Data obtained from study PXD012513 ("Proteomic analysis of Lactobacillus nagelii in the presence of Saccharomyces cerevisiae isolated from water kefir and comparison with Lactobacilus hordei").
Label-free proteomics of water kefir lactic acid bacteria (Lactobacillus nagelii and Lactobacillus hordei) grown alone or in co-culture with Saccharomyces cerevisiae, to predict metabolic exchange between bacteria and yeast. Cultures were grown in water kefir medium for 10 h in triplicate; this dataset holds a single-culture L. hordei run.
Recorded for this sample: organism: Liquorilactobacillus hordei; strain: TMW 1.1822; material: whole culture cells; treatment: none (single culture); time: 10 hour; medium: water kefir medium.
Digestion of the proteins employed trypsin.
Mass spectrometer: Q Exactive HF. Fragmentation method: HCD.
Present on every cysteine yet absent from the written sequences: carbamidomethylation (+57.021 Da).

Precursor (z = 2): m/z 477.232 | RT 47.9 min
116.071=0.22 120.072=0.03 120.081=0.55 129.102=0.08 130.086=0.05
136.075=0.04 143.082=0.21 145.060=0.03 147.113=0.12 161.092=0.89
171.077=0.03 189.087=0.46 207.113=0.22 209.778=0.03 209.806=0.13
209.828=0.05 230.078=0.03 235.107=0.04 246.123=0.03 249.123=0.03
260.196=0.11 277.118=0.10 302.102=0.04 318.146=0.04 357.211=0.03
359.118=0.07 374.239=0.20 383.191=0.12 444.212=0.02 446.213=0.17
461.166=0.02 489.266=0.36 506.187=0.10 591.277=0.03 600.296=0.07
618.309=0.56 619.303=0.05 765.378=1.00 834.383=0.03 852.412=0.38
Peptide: TSFEDNLK
Assignment confidence: 99%
Lower-ranked matches: none in contention
PTMs: none | Molecular formula: C41H64N10O16 | Calculated monoisotopic mass: 952.4502 Da | Intensity explained: 83% | Bonds covered: 7 of 7 | Protein's organism: Liquorilactobacillus hordei | Order not fixed by the main ion series: none
Fragment matches: 147.113 = y1; 260.196 = y2; 374.239 = y3; 489.266 = y4; 618.309 = y5; 765.378 = y6; 383.191 = y6^2; 852.412 = y7; 189.087 = b2; 129.102 = y1-H2O; 130.086 = y1-NH3; 357.211 = y3-NH3; 600.296 = y5-H2O; 171.077 = b2-H2O; 318.146 = b3-H2O; 161.092 = a2; 207.113 = int(SF-CO); 230.078 = int(DN); 235.107 = int(SF); 249.123 = int(FE-CO); 277.118 = int(FE); 359.118 = int(EDN); 506.187 = int(FEDN); 120.081 = F immonium